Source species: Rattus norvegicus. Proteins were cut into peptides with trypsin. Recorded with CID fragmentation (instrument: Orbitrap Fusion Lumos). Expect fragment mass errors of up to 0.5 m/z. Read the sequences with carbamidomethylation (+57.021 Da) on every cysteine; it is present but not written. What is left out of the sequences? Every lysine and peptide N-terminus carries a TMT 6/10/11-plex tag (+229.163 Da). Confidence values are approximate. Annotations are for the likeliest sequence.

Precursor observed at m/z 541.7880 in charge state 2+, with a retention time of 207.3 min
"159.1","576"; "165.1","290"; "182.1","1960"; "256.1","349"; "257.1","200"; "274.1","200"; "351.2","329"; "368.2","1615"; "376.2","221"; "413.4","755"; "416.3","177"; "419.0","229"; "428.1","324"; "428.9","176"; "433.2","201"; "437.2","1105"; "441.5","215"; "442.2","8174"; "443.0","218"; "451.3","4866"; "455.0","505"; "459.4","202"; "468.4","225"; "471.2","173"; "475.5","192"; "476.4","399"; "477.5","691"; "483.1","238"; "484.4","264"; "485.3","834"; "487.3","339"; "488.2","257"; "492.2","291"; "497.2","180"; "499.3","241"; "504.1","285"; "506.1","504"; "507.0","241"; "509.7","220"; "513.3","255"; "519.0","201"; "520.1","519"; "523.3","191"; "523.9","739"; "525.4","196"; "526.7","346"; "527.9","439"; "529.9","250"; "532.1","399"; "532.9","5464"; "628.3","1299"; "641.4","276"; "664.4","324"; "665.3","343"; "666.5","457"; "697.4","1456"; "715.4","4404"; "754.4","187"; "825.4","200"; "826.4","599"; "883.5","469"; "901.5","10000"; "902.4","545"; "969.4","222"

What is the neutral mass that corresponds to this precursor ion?
It is 1081.561 Da, since (m/z − 1.00728) × 2 gives that value.

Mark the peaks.
182.1 is y1 +Y, 368.2 is y2 +W, 442.2 is b2 +VL, 628.3 is b4 +DA, 715.4 is b5 +S, 901.5 is b6 +W, 437.2 is y3-H2O, 697.4 is b5-H2O, 883.5 is b6-H2O, 532.9 is p-H2O(2+), 159.1 is imm(W), 902.4 is b6 iso1

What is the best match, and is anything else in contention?
VLDASWY
How sure: firm

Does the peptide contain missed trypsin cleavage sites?
Zero missed sites.

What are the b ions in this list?
b2, b4, b5 and b6.

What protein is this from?
Thiosulfate sulfurtransferase (Tst, P24329), residues 31 to 37.